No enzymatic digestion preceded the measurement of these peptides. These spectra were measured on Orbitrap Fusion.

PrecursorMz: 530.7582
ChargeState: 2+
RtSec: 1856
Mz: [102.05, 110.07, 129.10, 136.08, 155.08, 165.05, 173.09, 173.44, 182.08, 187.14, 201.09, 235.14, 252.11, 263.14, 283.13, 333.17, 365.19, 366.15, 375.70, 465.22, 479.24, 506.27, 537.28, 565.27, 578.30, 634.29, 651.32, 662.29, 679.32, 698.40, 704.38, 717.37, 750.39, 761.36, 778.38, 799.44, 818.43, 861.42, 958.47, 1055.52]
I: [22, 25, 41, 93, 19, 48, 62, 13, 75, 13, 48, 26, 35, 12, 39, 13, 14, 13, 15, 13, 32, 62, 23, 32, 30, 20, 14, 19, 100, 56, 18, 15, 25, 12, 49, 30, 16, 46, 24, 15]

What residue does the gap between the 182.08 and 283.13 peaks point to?
Difference 101.05, in line with threonine (T) (residue mass 101.05).

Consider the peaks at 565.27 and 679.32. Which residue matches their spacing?
The gap is 114.05, which matches asparagine (N), residue mass 114.04.

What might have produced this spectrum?
- AELNHNVTY, secure

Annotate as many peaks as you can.
102.05 is imm(E); 110.07 is imm(H); 136.08 is imm(Y); 173.09 is a2+; 182.08 is y1+; 201.09 is b2+; 252.11 is internal NH; 283.13 is y2+; 365.19 is internal LNH; 366.15 is internal NHN; 465.22 is internal NHNV; 479.24 is internal LNHN; 537.28 is a5+; 565.27 is b5+; 651.32 is a6+; 662.29 is b6-NH3+; 679.32 is b6+; 750.39 is a7+; 761.36 is b7-NH3+; 778.38 is b7+; 861.42 is b8-H2O+

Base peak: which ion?
m/z 679.32 is b6+: the first 6 residues (AELNHN), charge 1+.

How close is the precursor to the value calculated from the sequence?
A theoretical m/z of 530.7565 puts the error at +3.1 ppm.

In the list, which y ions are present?
y1 and y2.

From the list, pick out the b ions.
b2, b5, b6 and b7.